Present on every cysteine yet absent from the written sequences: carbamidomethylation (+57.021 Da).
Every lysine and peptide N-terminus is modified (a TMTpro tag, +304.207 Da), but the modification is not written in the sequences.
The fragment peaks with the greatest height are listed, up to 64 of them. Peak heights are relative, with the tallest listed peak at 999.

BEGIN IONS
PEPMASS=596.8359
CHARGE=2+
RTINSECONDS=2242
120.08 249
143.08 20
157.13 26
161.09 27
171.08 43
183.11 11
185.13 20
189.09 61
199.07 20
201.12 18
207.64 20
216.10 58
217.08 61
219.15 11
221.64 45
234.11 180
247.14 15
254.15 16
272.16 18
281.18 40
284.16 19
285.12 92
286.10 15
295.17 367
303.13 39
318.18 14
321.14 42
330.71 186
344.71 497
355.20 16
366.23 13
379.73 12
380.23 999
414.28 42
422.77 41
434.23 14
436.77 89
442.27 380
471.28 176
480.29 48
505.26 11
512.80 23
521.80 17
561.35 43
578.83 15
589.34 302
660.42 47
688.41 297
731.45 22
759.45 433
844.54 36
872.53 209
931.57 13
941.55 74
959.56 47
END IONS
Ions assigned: 120.08 imm F, 157.13 int(AL-CO), 161.09 int(ST-CO), 171.08 int(ST-H2O), 183.11 int(LS-H2O), 185.13 int(AL), 189.09 int(ST), 201.12 int(LS), 216.10 y2-H2O, 217.08 y2-NH3, 219.15 int(FV-CO), 234.11 y2, 247.14 int(FV), 254.15 int(ALS-H2O), 272.16 int(ALS), 303.13 y3-H2O, 318.18 int(FVA), 321.14 y3, 380.23 b4 2+, 414.28 a1, 434.23 y4, 436.77 b5 2+, 442.27 b1, 471.28 b6-H2O 2+, 480.29 b6 2+, 505.26 y5, 521.80 b7-H2O 2+, 561.35 a2, 589.34 b2, 660.42 a3, 688.41 b3, 731.45 a4, 759.45 b4, 844.54 a5, 872.53 b5, 931.57 a6, 941.55 b6-H2O, 959.56 b6
Peptide call: HFVALSTN, 99%
Modifications: only the fixed ones
Elemental formula: C48[13C]7H86N12[15N]2O15
Calculated monoisotopic mass: 1191.6573 Da
Bond coverage: 6 of 7
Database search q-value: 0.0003

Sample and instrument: Material from Mus musculus was analysed. Experimental condition: extract: streptavidin-enriched biotinylated proteins; fraction: fraction 7. Proteolysis: trypsin. The data were collected using HCD fragmentation.